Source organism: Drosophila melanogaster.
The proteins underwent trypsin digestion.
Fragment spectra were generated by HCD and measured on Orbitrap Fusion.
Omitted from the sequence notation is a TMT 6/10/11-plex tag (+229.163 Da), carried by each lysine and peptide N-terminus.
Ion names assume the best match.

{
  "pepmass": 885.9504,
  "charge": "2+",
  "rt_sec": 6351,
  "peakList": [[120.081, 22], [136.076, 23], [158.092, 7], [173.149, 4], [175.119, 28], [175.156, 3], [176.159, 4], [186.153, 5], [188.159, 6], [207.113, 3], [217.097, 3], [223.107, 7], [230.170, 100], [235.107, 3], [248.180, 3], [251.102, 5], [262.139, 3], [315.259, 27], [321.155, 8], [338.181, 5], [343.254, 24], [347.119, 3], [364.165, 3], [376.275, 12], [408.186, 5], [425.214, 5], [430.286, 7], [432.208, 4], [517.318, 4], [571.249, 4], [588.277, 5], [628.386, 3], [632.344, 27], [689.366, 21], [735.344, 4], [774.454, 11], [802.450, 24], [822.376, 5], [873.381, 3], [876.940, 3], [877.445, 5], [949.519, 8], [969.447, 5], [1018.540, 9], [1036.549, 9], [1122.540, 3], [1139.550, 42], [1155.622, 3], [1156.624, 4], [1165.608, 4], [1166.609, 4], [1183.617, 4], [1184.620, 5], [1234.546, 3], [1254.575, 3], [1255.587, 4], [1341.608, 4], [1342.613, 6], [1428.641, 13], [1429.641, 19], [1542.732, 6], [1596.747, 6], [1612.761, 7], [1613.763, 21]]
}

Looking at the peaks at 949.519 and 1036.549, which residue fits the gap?
The step is 87.030; serine (S) has residue mass 87.032 and matches it.

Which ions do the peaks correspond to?
175.119 y1 +R
338.181 y2 +Y
425.214 y3 +S
588.277 y4 +Y
735.344 y5 +F
822.376 y6 +S
969.447 y7 +F
1139.550 y9 +GI
1254.575 y10 +D
1341.608 y11 +S
1428.641 y12 +S
343.254 b1 +I
430.286 b2 +S
517.318 b3 +S
632.344 b4 +D
689.366 b5 +G
802.450 b6 +I
949.519 b7 +F
1036.549 b8 +S
1183.617 b9 +F
158.092 y1-NH3
321.155 y2-NH3
408.186 y3-NH3
571.249 y4-NH3
1018.540 b8-H2O
1165.608 b9-H2O
315.259 a1
774.454 a6
1155.622 a9
876.940 p-H2O++
207.113 int. FS-CO
217.097 int. FS-H2O
223.107 int. YS-CO
235.107 int. FS
251.102 int. YS
347.119 int. SSDG
120.081 imm F
136.076 imm Y
230.170 intact tag
877.445 p-H2O++ iso1
1156.624 a9 iso1
1166.609 b9-H2O iso1
1184.620 b9 iso1
1255.587 y10 iso1
1342.613 y11 iso1
1429.641 y12 iso1

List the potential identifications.
ISSDGIFSFYSYR
Reliability: secure, 99%

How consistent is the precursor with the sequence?
The m/z should be 885.9486 in theory, so the error is +2.0 ppm.

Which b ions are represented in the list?
b1, b2, b3, b4, b5, b6, b7, b8 and b9.

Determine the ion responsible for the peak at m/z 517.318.
m/z 517.318 is assigned as b3, that is, the first 3 residues (ISS), charge 1+.

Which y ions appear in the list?
y1, y2, y3, y4, y5, y6, y7, y9, y10, y11 and y12.